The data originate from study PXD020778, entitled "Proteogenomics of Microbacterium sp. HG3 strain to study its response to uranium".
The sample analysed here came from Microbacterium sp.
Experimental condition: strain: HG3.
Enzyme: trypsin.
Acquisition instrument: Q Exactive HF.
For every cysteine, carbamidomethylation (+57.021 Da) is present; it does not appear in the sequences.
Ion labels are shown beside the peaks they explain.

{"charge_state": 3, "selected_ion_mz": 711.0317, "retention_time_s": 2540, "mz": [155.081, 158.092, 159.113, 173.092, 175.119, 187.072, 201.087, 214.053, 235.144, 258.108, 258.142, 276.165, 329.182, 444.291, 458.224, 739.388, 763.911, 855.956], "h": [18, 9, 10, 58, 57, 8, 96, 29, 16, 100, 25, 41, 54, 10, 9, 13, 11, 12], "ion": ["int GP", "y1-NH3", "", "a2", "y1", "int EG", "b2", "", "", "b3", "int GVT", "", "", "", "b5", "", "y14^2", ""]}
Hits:
- AEGVTM[+15.9949]GPLASTAQREEVLR 0.90
Formula: C88H151N27O32S
Theoretical neutral mass: 2130.0739 Da
Share of listed intensity explained: 68%
Bonds covered: 5 of 19
Residues whose order the peaks leave open: A1-E2, V4-T5, G7-L19